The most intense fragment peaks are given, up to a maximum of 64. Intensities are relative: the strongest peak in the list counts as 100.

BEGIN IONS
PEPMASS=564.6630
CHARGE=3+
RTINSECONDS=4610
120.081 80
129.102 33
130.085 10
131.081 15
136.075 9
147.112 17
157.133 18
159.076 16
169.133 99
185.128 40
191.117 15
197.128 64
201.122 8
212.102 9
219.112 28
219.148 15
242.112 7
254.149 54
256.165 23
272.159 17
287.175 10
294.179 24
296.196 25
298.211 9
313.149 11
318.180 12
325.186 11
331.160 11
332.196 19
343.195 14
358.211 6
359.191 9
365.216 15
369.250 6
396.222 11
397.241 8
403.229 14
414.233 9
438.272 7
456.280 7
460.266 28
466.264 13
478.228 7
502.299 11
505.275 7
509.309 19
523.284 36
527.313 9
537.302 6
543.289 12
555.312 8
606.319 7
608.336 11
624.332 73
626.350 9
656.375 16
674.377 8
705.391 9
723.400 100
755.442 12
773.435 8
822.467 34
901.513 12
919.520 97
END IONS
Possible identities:
1) GTLALAFVPVVTGTAFK (near certain, 99%)
Modified residues: none | Elemental formula: C81H130N18O21 | Monoisotopic mass: 1690.9658 Da | Error: +0.8 ppm | Share of listed intensity explained: 89% | Bond coverage: 15 of 16 | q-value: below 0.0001 | Source protein: Elongation factor G, mitochondrial (PHATRDRAFT_11189, B7FVU7) | Position in protein: 277-293 | Species: Phaeodactylum tricornutum | Neutral mass: 1690.967 Da | Order taken from the database: G1-T2
Labelled peaks:
ion	m/z
imm. F	120.08
y1-H2O	129.10
y1-NH3	130.09
a2	131.08
y1	147.11
internal LA-CO	157.13
b2	159.08
internal VP-CO	169.13
internal LA	185.13
internal AF-CO	191.12
internal VP	197.13
internal VT	201.12
internal AF	219.11
b3-H2O	254.15
internal ALA	256.17
b3	272.16
y2	294.18
internal VPV	296.20
internal LAL	298.21
internal AFV	318.18
b4-H2O	325.19
internal TGTA	331.16
internal LAF	332.20
b4	343.20
internal VTGT	359.19
y3	365.22
internal LALA	369.25
internal PVVT	397.24
internal ALAF	403.23
b5-H2O	438.27
b5	456.28
y9++	460.27
y4	466.26
y5-H2O	505.28
b6-H2O	509.31
y5	523.28
b6	527.31
internal PVVTGT	555.31
y6-H2O	606.32
y6	624.33
b7-H2O	656.38
b7	674.38
y7-H2O	705.39
y7	723.40
b8-H2O	755.44
y8	822.47
y9-H2O	901.51
y9	919.52

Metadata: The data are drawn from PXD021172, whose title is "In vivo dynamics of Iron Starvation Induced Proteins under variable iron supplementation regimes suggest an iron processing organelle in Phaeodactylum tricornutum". The sample originates from Phaeodactylum tricornutum. Protease used: trypsin. The mass spectrometer used for acquisition was Q Exactive Plus.